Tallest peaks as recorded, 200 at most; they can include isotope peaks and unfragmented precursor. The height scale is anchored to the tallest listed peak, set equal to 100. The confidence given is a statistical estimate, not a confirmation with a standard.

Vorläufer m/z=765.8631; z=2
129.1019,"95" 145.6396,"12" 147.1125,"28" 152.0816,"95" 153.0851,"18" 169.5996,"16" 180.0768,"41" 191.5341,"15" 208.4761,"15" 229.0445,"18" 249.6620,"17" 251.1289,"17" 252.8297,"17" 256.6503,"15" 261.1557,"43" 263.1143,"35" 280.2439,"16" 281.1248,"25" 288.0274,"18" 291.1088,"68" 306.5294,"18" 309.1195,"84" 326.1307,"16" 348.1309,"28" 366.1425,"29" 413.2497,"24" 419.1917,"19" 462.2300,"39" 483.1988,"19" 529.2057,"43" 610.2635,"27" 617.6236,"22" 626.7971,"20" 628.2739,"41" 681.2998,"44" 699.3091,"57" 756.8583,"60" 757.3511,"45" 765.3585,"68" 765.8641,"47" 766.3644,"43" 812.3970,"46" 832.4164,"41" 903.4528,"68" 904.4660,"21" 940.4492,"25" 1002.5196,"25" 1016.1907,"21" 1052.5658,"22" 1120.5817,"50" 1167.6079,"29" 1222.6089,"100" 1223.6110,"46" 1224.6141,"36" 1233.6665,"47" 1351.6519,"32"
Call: [Acetyl]-HEGYVALQESNNK, probability 90%
Modifications: acetylation on the N-terminus
Molecular formula: C65H99N19O24
Theoretical neutral mass: 1529.7110 Da
Matched intensity: 68%
Protein's organism: Flavobacterium johnsoniae
Order not fixed by the main ion series: S10-N11
Interpreted peaks: 129.1019 y1-H2O | 147.1125 y1 | 152.0816 a1 | 153.0851 a1 M+1 | 180.0768 b1 | 261.1557 y2 | 281.1248 a2 | 291.1088 b2-H2O | 309.1195 b2 | 348.1309 b3-H2O | 366.1425 b3 | 462.2300 y4 | 529.2057 b4 | 610.2635 b5-H2O | 628.2739 b5 | 681.2998 b6-H2O | 699.3091 b6 | 756.8583 prec-H2O++ | 765.8641 prec++ | 766.3644 prec++ M+1 | 812.3970 b7 | 832.4164 y7 | 903.4528 y8 | 940.4492 b8 | 1002.5196 y9 | 1222.6089 y11 | 1223.6110 y11 M+1 | 1224.6141 y11 M+2 | 1351.6519 y12

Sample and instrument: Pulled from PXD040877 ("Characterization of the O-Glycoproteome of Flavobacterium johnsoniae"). Taxon: Flavobacterium johnsoniae UW101. Sample details: strain: UW101; extract: SDS-PAGE gel bands, trypsin digest. Protease used: trypsin. What were the spectra measured on? Orbitrap Fusion Lumos.